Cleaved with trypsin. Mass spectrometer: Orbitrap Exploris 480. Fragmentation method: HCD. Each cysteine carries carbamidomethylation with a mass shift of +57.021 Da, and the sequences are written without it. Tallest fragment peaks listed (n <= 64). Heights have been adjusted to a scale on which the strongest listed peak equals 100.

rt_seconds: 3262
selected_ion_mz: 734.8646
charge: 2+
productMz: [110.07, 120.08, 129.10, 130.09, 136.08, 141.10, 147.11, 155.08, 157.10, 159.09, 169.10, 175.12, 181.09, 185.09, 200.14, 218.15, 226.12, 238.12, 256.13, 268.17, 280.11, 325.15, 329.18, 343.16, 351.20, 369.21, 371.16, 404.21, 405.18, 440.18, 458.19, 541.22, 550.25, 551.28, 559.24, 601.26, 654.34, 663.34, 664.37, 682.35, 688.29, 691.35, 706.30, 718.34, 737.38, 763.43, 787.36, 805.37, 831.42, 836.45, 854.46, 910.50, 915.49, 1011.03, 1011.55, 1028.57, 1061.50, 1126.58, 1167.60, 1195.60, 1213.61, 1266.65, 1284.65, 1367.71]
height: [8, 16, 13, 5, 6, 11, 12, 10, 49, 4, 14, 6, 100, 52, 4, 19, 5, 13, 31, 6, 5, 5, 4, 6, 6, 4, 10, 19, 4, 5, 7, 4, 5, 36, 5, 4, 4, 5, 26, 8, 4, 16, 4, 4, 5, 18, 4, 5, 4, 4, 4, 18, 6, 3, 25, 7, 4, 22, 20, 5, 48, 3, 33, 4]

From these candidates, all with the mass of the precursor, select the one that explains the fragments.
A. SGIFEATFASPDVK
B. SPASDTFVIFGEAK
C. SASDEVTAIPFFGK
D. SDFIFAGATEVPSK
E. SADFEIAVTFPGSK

Answer: B

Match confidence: 90%
Annotation: 185.09 b2, 157.10 a2, 1213.61 y11, 551.28 y5, 1284.65 y12, 256.13 b3, 664.37 y6, 1011.55 y9, 1126.58 y10, 218.15 y2, 404.21 y4, 763.43 y7, 910.50 y8, 120.08 immonium F, 691.35 y13^2+, 169.10 internal PA, 129.10 y1-H2O, 238.12 b3-H2O, 147.11 y1, 141.10 internal PA-CO, 371.16 internal PASD, 682.35 y13-H2O^2+, 458.19 b5, 343.16 b4, 805.37 b8, 440.18 b5-H2O, 1195.60 y11-H2O, 325.15 b4-H2O, 559.24 b6, 130.09 y1-NH3, 405.18 internal FGEA, 541.22 b6-H2O, 688.29 b7-H2O, 200.14 y2-H2O, 706.30 b7, 329.18 y3-H2O, 787.36 b8-H2O